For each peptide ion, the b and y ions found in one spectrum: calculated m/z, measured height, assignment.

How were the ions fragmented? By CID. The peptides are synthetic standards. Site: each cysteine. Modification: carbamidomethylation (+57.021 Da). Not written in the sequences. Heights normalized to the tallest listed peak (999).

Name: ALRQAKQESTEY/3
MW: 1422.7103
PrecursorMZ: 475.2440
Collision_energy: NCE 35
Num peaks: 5
182.081 110 y(1)
463.264 80 b(8) 2+
506.780 20 b(9) 2+
557.304 40 b(10) 2+
621.826 999 b(11) 2+

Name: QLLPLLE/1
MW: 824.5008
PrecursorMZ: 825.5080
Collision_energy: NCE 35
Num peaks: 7
261.145 40 y(2)
355.234 40 b(3)
452.287 30 b(4)
471.281 999 y(4)
565.371 100 b(5)
584.365 120 y(5)
678.455 470 b(6)

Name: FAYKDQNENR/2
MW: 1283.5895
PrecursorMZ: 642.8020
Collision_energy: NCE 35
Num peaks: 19
219.113 60 b(2)
289.162 200 y(2)
382.176 80 b(3)
418.204 40 y(3)
434.203 10 b(7) 2+
452.218 300 y(7) 2+
510.271 70 b(4)
532.247 90 y(4)
533.749 929 y(8) 2+
569.268 270 y(9) 2+
625.298 430 b(5)
660.306 310 y(5)
753.357 40 b(6)
775.333 999 y(6)
867.400 20 b(7)
903.428 330 y(7)
996.442 120 b(8)
1066.491 120 y(8)
1110.485 30 b(9)

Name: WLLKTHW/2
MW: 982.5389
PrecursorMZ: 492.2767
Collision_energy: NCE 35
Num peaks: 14
205.097 230 y(1)
271.178 26 b(4) 2+
286.153 13 y(4) 2+
300.171 307 b(2)
342.156 102 y(2)
390.232 141 b(6) 2+
399.237 320 y(6) 2+
413.255 141 b(3)
443.204 102 y(3)
571.299 179 y(4)
642.397 26 b(5)
684.383 999 y(5)
779.456 397 b(6)
797.467 243 y(6)

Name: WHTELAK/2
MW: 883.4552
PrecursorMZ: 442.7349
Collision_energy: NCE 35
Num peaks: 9
147.113 50 y(1)
324.146 749 b(2)
331.234 100 y(3)
349.695 400 y(6) 2+
425.193 549 b(3)
554.236 50 b(4)
561.324 999 y(5)
698.383 250 y(6)
738.357 150 b(6)

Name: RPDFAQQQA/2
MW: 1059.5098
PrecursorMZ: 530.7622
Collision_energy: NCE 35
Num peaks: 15
218.114 60 y(2)
254.161 50 b(2)
346.172 60 y(3)
358.180 50 b(6) 2+
369.188 30 b(3)
422.209 290 b(7) 2+
474.231 120 y(4)
486.238 999 b(8) 2+
516.257 90 b(4)
545.268 20 y(5)
587.294 120 b(5)
692.336 20 y(6)
715.352 310 b(6)
807.363 60 y(7)
843.411 250 b(7)

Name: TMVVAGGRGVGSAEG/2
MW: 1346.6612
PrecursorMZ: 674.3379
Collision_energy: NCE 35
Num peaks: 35
205.082 40 y(2)
233.095 70 b(2)
276.119 40 y(3)
332.164 120 b(3)
363.151 40 y(4)
395.196 20 y(9) 2+
415.221 10 b(9) 2+
420.173 180 y(5)
423.707 10 y(10) 2+
431.232 110 b(4)
459.225 20 y(11) 2+
493.266 20 b(11) 2+
502.269 170 b(5)
508.760 60 y(12) 2+
519.241 40 y(6)
536.782 70 b(12) 2+
558.294 190 y(13) 2+
559.291 100 b(6)
572.301 140 b(13) 2+
576.262 120 y(7)
616.312 110 b(7)
623.814 50 y(14) 2+
636.822 999 b(14) 2+
732.363 30 y(8)
772.413 150 b(8)
789.385 140 y(9)
829.435 40 b(9)
846.406 490 y(10)
917.444 330 y(11)
928.503 629 b(10)
985.525 140 b(11)
1016.512 190 y(12)
1072.557 100 b(12)
1115.580 70 y(13)
1143.594 200 b(13)